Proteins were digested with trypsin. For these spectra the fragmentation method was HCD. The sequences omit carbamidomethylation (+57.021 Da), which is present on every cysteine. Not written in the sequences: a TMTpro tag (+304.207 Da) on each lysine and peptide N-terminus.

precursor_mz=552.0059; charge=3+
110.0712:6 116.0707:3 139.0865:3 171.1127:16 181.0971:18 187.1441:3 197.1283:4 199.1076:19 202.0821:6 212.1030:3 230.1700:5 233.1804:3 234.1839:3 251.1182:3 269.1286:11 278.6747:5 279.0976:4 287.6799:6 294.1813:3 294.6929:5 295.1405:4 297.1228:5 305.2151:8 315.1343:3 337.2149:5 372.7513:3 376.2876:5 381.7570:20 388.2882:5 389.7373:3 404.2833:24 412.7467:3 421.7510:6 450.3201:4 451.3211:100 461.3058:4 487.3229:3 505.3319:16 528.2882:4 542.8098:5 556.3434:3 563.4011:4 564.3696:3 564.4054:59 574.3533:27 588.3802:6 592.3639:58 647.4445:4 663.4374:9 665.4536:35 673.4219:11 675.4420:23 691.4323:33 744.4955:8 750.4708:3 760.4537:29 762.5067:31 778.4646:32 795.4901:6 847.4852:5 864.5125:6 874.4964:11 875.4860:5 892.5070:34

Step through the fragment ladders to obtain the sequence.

Precursor neutral mass is 1652.996 Da (m/z 552.0059, charge state 3+).

From the C-terminus, the y series, with water plus one proton (19.018) as its origin:
y1 451.3211: +432.3033 = K(+304.21)
y2 564.4054: +113.0843 = L/I
y3 665.4536: +101.0482 = T
y4 762.5067: +97.0531 = P
Intact peptide (MH+) less the final y ion: 891.50 = a gap (residues unknown)

b series, read from the N-terminus, starting from a proton (1.007):
b1 404.2833: +403.2760 = V with the terminal +304.21
b2 505.3319: +101.0486 = T
b3 592.3639: +87.0320 = S
b4 691.4323: +99.0684 = V
b5 778.4646: +87.0323 = S
b6 892.5070: +114.0424 = N

The sequence assigned to this spectrum is VTSVSNPTIK, and its computed mass is 1652.996 Da. These steps cannot tell L from I.

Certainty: 0.99
Fragment assignments: 171.11 (int(PT-CO)), 181.10 (int(PT-H2O)), 199.11 (int(PT)), 202.08 (int(SN)), 212.10 (int(NP)), 305.22 (cleaved tag), 372.75 (y4-H2O 2+), 376.29 (a1), 381.76 (y4 2+), 404.28 (b1), 451.32 (y1), 487.32 (b2-H2O), 505.33 (b2), 564.37 (a3), 564.41 (y2), 574.35 (b3-H2O), 592.36 (b3), 647.44 (y3-H2O), 663.44 (a4), 665.45 (y3), 673.42 (b4-H2O), 691.43 (b4), 744.50 (y4-H2O), 750.47 (a5), 760.45 (b5-H2O), 762.51 (y4), 778.46 (b5), 864.51 (a6), 874.50 (b6-H2O), 875.49 (b6-NH3), 892.51 (b6)